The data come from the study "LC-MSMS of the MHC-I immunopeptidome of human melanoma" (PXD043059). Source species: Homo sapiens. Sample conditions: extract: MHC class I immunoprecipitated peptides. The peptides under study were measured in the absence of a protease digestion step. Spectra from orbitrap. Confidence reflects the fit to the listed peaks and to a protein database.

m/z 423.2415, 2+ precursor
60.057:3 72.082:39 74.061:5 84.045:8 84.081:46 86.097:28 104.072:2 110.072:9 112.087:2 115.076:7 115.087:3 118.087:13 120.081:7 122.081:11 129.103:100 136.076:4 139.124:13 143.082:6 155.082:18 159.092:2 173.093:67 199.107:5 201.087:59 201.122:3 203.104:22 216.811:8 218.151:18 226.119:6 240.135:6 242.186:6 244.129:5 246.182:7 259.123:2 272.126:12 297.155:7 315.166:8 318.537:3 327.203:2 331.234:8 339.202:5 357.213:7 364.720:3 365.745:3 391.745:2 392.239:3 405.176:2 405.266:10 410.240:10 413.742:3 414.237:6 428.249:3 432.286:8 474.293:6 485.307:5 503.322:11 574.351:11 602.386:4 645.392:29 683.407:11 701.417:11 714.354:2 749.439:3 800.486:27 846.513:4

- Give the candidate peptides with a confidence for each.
  AEAAATLKA
Probability: 99%

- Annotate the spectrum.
  imm(T)	74.061
imm(E-H2O)	84.045
imm(K-NH3)	84.081
imm(L/I)	86.097
a2	173.093
b2	201.087
y2-NH3	201.122
y2	218.151
a3	244.129
b3	272.126
internal-AAAT	315.166
y3	331.234
internal-AATL	357.213
precursor-H2O^2	414.237
y4	432.286
y5-H2O	485.307
y5	503.322
y6	574.351
y7	645.392